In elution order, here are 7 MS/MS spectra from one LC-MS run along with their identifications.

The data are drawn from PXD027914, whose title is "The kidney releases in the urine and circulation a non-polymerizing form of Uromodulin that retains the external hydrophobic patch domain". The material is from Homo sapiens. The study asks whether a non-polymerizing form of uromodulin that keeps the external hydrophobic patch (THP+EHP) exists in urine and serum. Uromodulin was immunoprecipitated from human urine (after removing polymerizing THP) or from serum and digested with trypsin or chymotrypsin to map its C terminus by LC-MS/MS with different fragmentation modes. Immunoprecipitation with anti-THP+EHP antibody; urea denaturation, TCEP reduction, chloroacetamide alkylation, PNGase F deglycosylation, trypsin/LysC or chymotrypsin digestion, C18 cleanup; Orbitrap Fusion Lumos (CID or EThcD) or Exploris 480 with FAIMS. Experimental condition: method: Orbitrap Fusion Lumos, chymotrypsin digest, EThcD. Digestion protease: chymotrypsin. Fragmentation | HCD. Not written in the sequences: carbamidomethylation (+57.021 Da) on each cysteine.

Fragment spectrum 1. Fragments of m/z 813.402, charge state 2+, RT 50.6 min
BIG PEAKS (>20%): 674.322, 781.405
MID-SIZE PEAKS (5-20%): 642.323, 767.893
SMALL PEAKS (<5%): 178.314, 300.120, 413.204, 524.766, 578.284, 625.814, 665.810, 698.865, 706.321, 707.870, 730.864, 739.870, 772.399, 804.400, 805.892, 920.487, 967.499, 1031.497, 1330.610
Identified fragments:
578.284 y5+
920.487 y8+
706.321 b6+
524.766 b9++
674.322 b12++
730.864 b13++
642.323 b6-CH4SO+
1031.497 b9-NH3+
1330.610 b12-NH3+
665.810 b12-NH3++
781.405 prec-CH4SO++
804.400 prec-H2O++
300.120 PSD internal
413.204 PSDI internal
Ranked matches:
  M[+15.9949]SIRSDRSVPSDIF (0.90)
Elemental formula: C68H112N20O24S; Calculated monoisotopic mass: 1624.7879 Da; Share of listed intensity explained: 86%; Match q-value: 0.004; Taxon: Homo sapiens

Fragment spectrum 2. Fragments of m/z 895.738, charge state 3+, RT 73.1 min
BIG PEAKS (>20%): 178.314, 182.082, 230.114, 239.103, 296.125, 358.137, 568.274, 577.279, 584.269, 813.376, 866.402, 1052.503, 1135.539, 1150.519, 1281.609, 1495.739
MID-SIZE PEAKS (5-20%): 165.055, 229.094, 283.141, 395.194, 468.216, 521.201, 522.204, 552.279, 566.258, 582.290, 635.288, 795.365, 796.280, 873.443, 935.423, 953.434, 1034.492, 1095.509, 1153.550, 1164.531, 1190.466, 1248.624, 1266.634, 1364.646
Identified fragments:
182.082 y1+
239.103 y2+
296.125 y3+
395.194 y4+
1190.466 y12+
230.114 b2+
582.290 b6+
813.376 b9+
1095.509 b12+
1281.609 b14+
1495.739 b16+
795.365 b9-H2O+
1164.531 b13-H2O+
1364.646 b15-H2O+
283.141 PGQ internal
Ranked matches:
  TQPPSASGSPGQSVTISCTGTSSDVGGY (0.90)
Elemental formula: C109H173N31O46S; Calculated monoisotopic mass: 2684.1872 Da; Share of listed intensity explained: 49%; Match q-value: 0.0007; Taxon: Homo sapiens

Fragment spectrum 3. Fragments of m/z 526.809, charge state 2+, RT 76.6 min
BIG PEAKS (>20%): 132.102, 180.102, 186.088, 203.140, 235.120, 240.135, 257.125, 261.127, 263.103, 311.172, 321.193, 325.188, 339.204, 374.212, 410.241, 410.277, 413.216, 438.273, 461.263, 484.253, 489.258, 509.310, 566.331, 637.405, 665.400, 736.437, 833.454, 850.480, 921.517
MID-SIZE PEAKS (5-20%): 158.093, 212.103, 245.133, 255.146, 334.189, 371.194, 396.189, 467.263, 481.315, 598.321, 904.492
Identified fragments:
132.102 y1+
203.140 y2+
240.135 b2+
339.204 b3+
438.273 b4+
509.310 b5+
566.331 b6+
665.400 b7+
736.437 b8+
850.480 b9+
921.517 b10+
461.263 b10++
371.194 y4-NH3+
598.321 y7-NH3+
321.193 b3-H2O+
833.454 b9-NH3+
904.492 b10-NH3+
410.277 a4+
481.315 a5+
637.405 a7+
158.093 AN-CO internal
186.088 AN internal
257.125 ANA internal
Ranked matches:
  [-17.0265]-QKVVAGVANAL (0.99)
Elemental formula: C47H81N13O14; Calculated monoisotopic mass: 1051.6026 Da; Share of listed intensity explained: 68%; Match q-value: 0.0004

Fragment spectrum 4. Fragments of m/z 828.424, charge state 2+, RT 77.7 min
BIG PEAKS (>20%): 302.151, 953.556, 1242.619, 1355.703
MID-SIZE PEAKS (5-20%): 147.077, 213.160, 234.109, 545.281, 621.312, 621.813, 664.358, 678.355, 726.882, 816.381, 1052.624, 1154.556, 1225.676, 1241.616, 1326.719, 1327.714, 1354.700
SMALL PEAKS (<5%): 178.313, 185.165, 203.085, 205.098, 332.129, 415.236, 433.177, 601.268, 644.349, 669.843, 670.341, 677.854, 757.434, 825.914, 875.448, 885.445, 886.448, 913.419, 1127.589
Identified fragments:
205.098 y1+
302.151 y2+
415.236 y3+
885.445 b8+
1241.616 b11+
621.312 b11++
1354.700 b12+
677.854 b12++
Ranked matches:
  TSEKRAPDLQDLPW (0.90)
Elemental formula: C73H114N20O24; Calculated monoisotopic mass: 1654.8315 Da; Share of listed intensity explained: 26%; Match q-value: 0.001; Taxon: Homo sapiens

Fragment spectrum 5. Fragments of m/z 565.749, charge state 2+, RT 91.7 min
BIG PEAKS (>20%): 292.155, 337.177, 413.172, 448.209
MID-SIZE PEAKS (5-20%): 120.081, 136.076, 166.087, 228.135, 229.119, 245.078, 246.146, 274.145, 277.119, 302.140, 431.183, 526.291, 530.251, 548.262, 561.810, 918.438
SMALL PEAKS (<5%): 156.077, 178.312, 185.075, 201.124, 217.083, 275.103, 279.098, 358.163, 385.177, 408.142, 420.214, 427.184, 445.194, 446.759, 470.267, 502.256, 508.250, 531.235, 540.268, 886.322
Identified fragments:
166.087 y1+
229.119 b2+
358.163 b3+
445.194 b4+
277.119 y2-H2O+
427.184 b4-H2O+
540.268 b5-H2O+
201.124 a2+
120.081 immonium F
136.076 immonium Y
Ranked matches:
  VEESIYDEF (0.98)
Elemental formula: C51H71N9O20; Calculated monoisotopic mass: 1129.4815 Da; Share of listed intensity explained: 16%; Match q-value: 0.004; Taxon: Homo sapiens

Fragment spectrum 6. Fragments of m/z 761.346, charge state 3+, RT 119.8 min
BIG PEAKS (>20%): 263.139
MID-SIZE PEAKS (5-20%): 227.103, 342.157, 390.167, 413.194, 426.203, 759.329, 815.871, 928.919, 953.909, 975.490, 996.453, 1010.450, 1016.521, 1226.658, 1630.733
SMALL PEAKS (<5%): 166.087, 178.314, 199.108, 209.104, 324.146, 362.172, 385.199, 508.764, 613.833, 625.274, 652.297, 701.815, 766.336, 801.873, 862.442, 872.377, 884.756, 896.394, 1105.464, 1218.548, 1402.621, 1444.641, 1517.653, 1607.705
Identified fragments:
166.087 y1+
263.139 y2+
426.203 y3+
652.297 y5+
342.157 b3+
413.194 b4+
625.274 b6+
1402.621 b13+
701.815 b13++
1517.653 b14+
759.329 b14++
1630.733 b15+
815.871 b15++
928.919 b17++
1010.450 b18++
324.146 b3-H2O+
385.199 a4+
199.108 PE-CO internal
209.104 HA internal
227.103 PE internal
362.172 FVD internal
390.167 PEY internal
Ranked matches:
  GFHAPDCGKEGFVDLPEYPF (0.90)
Elemental formula: C106H144N24O31S; Calculated monoisotopic mass: 2281.0150 Da; Share of listed intensity explained: 78%; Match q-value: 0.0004; Taxon: Homo sapiens

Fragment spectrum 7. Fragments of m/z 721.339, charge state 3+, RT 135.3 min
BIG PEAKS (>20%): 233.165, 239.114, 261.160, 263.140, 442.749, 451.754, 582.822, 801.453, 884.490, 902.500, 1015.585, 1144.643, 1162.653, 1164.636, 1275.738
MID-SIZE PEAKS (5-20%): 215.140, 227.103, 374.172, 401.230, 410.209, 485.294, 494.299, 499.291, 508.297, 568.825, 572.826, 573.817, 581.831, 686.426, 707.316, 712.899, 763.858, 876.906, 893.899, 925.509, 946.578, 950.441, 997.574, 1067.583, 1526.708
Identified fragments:
263.140 y2+
410.209 y3+
239.114 b2+
707.316 b12++
1526.708 b13+
763.858 b13++
876.906 b15++
950.441 b16++
374.172 PEF internal
Ranked matches:
  HTPDCNKQGFIDLPEFPF (0.90)
Elemental formula: C99H140N24O29S; Calculated monoisotopic mass: 2160.9939 Da; Share of listed intensity explained: 22%; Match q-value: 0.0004; Taxon: Homo sapiens